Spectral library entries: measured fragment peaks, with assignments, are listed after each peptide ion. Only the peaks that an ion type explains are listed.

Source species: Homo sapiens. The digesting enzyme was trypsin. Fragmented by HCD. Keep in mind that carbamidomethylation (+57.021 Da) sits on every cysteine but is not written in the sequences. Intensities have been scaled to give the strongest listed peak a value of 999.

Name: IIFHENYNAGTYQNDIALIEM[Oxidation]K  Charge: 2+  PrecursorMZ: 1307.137
199.181 370 a2
230.150 428 y2-CH4SO
294.147 914 y2
358.138 339 internal-QND
359.194 482 y3-CH4SO
405.179 745 y3-H2O
423.191 766 y3
472.274 648 y4-CH4SO
483.309 478 a4
511.302 624 b4
536.276 913 y4
585.364 494 y5-CH4SO
640.347 999 b5
649.353 478 y5
656.401 508 y6-CH4SO
720.393 789 y6
754.388 713 b6
833.484 369 y7
890.903 433 b15++
917.453 771 b7
974.455 456 b17-NH3++
1102.542 701 b9
1159.546 398 b10
1260.600 665 b11
1289.669 446 y11-CH4SO
1551.725 407 b13
1893.849 502 b16
1964.900 571 b17
2077.977 614 b18
ID confidence: 99%

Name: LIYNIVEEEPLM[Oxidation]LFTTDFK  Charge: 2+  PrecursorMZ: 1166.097
199.180 863 a2
227.176 717 b2
294.182 735 y2
391.195 758 y3-H2O
504.282 874 b4
510.268 351 y4
611.309 638 y5
617.375 445 b5
871.465 453 y7
1228.630 999 y10
1486.732 442 y12
1615.772 611 y13
1714.808 551 y14
ID confidence: 99%

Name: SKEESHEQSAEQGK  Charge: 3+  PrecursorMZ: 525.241
186.124 197 y2-H2O
198.125 153 b2-H2O
199.108 93 b2-NH3
204.134 694 y2
216.135 372 b2
225.098 123 internal-SH
240.099 90 internal-EQ-H2O
258.110 79 internal-EQ
267.110 81 internal-HE
314.184 174 y3-H2O
315.165 220 y3-NH3
332.194 190 y3
345.179 117 b3
349.661 152 b6++
354.141 91 internal-ESH
414.182 105 b7++
443.224 92 y4-H2O
461.238 156 y4
478.209 190 b8++
483.187 132 internal-EESH
496.231 195 y13+++
507.239 404 y9++
512.727 81 b9-H2O++
519.238 99 precursor-H2O+++
519.568 104 precursor-NH3+++
532.272 161 y5
543.246 105 b5-H2O
548.238 80 b10-H2O++
550.751 395 y10++
606.271 173 y11-H2O++
615.276 194 y11++
619.304 517 y6
621.765 84 b11++
670.790 657 y12-H2O++
679.795 999 y12++
698.307 136 b6
729.356 95 y7-H2O
730.341 160 y7-NH3
747.366 254 y7
827.341 141 b7
876.405 388 y8
1013.458 80 y9
ID confidence: 99%

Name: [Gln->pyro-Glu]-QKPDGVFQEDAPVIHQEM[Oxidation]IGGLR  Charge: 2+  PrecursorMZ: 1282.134
341.183 196 internal-KPD
369.177 337 internal-PDGV
402.246 396 y4
452.216 244 b4
608.305 478 b6
644.306 177 internal-PDGVFQ
755.371 272 b7
791.407 177 y7
883.431 181 b8
919.461 235 y8
992.527 569 y9-CH4SO
1012.476 205 b9
1056.534 729 y9
1057.531 931 y9 isotope
1105.616 292 y10-CH4SO
1127.508 818 b10
1169.607 199 y10
1198.551 327 b11
1273.643 455 precursor-NH3++
1301.728 651 y12-CH4SO
1302.732 999 y12-CH4SO isotope
1365.739 458 y12
1372.779 611 y13-CH4SO
1436.764 496 y13
1437.771 747 y13 isotope
1551.788 212 y14
1552.799 266 y14 isotope
1644.821 166 b15
ID confidence: 99%